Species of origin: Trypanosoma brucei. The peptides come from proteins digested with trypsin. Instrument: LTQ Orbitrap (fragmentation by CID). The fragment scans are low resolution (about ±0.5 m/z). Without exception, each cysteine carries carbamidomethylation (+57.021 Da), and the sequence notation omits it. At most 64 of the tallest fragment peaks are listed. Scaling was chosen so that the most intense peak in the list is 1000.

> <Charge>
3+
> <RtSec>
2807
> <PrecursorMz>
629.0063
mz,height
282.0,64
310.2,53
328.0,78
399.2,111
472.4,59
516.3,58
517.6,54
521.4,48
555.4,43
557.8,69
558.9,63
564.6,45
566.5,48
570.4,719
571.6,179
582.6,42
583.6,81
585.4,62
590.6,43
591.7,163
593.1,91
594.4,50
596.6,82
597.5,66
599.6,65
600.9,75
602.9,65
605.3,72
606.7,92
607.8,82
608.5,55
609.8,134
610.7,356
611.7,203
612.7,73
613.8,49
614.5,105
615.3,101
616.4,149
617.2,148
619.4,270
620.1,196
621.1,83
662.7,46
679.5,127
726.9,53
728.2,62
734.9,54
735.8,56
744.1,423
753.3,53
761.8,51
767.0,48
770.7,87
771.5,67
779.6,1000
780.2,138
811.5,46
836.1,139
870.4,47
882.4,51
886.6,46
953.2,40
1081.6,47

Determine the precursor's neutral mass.
With 1.00728 as the proton mass, (m/z − 1.00728) × 3 = 1883.997 Da.

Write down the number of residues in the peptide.
The peptide has 16 residues.

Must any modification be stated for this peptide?
Yes, specifically acetylation on the N-terminus.

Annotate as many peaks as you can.
679.5 -> y11^2, 744.1 -> y12^2 +E, 779.6 -> y13^2 +A, 836.1 -> y14^2 +I, 886.6 -> y15^2 +T, 591.7 -> y15^3, 399.2 -> b4, 1081.6 -> b10, 619.4 -> b11^2 +R, 516.3 -> y4-NH3, 310.2 -> b3-H2O, 610.7 -> b11-H2O^2 or b11-NH3^2

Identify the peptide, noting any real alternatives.
[Acetyl]-ATIAELQQAIRDEKEK
Estimated probability: 99%

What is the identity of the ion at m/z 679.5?
The ion at m/z 679.5 is y11^2, corresponding to the last 11 residues (LQQAIRDEKEK), charge 2+.

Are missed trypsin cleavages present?
Yes: after R11 and K14 (2 in all).

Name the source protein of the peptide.
Uncharacterized protein (Tb10.61.3130, Q388M0), residues 2 to 17.